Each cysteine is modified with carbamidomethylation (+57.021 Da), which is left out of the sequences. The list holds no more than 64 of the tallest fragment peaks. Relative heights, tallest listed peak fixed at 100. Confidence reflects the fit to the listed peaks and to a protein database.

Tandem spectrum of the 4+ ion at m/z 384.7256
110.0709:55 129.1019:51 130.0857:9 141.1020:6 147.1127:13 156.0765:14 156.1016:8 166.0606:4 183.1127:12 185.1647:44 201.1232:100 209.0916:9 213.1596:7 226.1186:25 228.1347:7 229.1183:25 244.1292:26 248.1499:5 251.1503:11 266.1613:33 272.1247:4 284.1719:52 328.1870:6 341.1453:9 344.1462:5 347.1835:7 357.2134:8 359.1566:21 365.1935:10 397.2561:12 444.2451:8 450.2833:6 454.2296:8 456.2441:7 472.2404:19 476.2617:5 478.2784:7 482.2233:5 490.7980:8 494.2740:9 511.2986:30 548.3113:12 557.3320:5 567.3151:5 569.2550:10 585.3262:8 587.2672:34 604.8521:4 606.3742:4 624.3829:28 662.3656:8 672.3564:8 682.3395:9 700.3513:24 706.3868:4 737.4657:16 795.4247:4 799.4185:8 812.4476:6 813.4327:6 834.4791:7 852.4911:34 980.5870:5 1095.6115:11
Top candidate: VIDIDKDILNIHK - 0.99
Elemental formula: C69H118N18O21
Bonds covered: 11 of 12
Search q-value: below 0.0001
Organism: Toxoplasma gondii
Residues whose order the peaks leave open: V1-I2
Ion assignments:
- y1, 147.11
- y2, 284.17
- y3, 397.26
- y4, 511.30
- y5, 624.38
- y6, 737.47
- y7, 852.49
- y8, 980.59
- y8^2+, 490.80
- y9, 1095.61
- y9^2+, 548.31
- y10^2+, 604.85
- y11^2+, 662.37
- b2, 213.16
- b3, 328.19
- b7, 799.42
- y1-18, 129.10
- y1-17, 130.09
- y2-18, 266.16
- y4-17, 494.27
- y7-18, 834.48
- a2, 185.16
- int(DID), 344.15
- int(IDK), 357.21
- int(DKD), 359.16
- int(NIH), 365.19
- int(DILN), 456.24
- int(DIDK), 472.24
- int(LNIH), 478.28
- imm. H, 110.07

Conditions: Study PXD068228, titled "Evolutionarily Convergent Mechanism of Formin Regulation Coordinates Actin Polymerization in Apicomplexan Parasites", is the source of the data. The sample was obtained from Toxoplasma gondii ME49. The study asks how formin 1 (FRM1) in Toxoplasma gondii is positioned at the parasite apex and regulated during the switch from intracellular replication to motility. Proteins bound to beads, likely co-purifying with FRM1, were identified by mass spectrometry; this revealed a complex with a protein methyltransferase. Bead-bound proteins boiled in reducing buffer, partly separated on 12% Bis-Tris gel, Coomassie-stained, excised, reduced, alkylated, trypsin-digested in gel; 2 h C18 nanoLC on Orbitrap Eclipse, data-dependent HCD MS2. Recorded for this sample: strain: ME49; extract: in-gel tryptic digest. Protease used: trypsin. Spectrometer: Orbitrap Eclipse.